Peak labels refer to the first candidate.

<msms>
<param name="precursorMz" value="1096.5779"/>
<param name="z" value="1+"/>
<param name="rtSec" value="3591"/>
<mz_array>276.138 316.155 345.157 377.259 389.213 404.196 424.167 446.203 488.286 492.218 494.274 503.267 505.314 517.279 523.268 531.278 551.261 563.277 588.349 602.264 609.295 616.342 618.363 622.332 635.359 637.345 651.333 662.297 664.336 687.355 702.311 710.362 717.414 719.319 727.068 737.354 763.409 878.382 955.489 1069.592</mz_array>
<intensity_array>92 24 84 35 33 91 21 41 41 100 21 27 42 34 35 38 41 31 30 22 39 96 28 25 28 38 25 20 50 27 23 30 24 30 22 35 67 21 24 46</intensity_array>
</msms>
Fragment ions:
ion	m/z
b5	616.342
b6	763.409
b4	488.286
y5	609.295
y6	737.354
a5	588.349
y6-H2O	719.319
y3-H2O	316.155
Interpretation: VLFQQFSEV 0.99
PTMs: none
Chemical formula: C52H77N11O15
Monoisotopic mass: 1095.5601 Da
Explained intensity: 23%
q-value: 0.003
From protein: Tetratricopeptide repeat protein 27 (TTC27, Q6P3X3)
Measured neutral mass: 1095.571 Da
Order not shown by the fragments: V1-F3, S7-V9

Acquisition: The biological source of the sample is Homo sapiens. Recorded for this sample: material: pancreatic islets; clinical group: non-diabetic donor; treatment: none (untreated); extract: HLA class I-bound peptides (W6/32 immunoprecipitation). There was no protease digestion in this experiment. Spectrometer: timsTOF SCP.